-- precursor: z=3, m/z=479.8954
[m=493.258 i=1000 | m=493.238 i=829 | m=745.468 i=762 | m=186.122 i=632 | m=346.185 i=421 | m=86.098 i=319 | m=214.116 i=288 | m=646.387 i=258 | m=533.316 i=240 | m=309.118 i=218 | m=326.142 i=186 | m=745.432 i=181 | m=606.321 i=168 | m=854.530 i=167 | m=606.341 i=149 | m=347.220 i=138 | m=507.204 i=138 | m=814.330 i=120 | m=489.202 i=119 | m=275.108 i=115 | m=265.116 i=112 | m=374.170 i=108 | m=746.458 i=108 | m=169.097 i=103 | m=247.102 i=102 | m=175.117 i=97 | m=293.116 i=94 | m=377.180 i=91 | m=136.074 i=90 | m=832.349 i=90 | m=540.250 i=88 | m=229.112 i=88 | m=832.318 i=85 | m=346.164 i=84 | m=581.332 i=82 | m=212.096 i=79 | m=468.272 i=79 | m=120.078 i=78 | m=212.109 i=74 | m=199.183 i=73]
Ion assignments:
L/I immonium: 86.10
F immonium: 120.08
Y immonium: 136.07
y1: 175.12
a2: 265.12
b2-H2O: 275.11
b2: 293.12
y3: 346.19
b3-H2O: 374.17
b4-H2O: 489.20
y4: 493.26
b4: 507.20
y5: 606.34
b7-H2O: 814.33
b7: 832.35
Interpretation: EYVDPNNIFGNR [0.99]
Modifications: none | Formula: C63H92N18O21 | Calculated monoisotopic mass: 1436.6684 Da | Precursor error: -2.8 ppm | Matched intensity: 37% | Cleavages seen: 6 of 11 | Source protein: Alkyldihydroxyacetonephosphate synthase, peroxisomal (AGPS, O00116) | Taxon: Homo sapiens | Residues the ladder does not order: E1-Y2, V3-D4, P5-N7, G10-N11

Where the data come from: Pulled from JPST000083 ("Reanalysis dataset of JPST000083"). Sample: Homo sapiens. Experimental condition: strain: 414C2 induced pluripotent stem cell line; material: cells. Enzyme: trypsin. The mass spectrometer used for acquisition was TripleTOF 5600.